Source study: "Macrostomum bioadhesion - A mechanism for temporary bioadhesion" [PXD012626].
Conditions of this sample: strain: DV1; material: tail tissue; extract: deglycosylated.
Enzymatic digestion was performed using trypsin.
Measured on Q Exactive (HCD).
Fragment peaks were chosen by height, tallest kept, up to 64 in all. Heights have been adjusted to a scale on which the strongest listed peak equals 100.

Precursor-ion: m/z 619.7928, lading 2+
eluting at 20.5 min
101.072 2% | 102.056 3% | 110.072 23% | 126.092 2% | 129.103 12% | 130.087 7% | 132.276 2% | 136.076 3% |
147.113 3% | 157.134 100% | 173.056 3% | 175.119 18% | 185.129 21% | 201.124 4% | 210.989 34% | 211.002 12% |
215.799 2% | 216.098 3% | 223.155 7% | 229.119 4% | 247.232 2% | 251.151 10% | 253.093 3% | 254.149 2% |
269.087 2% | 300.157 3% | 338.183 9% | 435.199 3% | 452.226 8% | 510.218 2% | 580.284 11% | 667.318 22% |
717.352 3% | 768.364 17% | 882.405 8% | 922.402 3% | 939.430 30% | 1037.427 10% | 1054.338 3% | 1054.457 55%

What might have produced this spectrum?
AIDGNTSQNYR
Confidence: 0.99

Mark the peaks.
imm Q = 101.07, imm Y = 136.08, a2 = 157.13, int DG = 173.06, y1 = 175.12, b2 = 185.13, int ID-28 = 201.12, int NT = 216.10, int ID = 229.12, b3 = 300.16, y2 = 338.18, y3-17 = 435.20, y3 = 452.23, y4 = 580.28, y5 = 667.32, y6 = 768.36, y7 = 882.41, y8-17 = 922.40, y8 = 939.43, y9-17 = 1037.43, y9 = 1054.46

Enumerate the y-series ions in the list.
y1, y2, y3, y4, y5, y6, y7, y8 and y9.

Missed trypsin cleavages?
None were missed.

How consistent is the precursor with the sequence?
Using the theoretical m/z of 619.7916, one obtains an error of +1.9 ppm.

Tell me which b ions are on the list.
b2 and b3.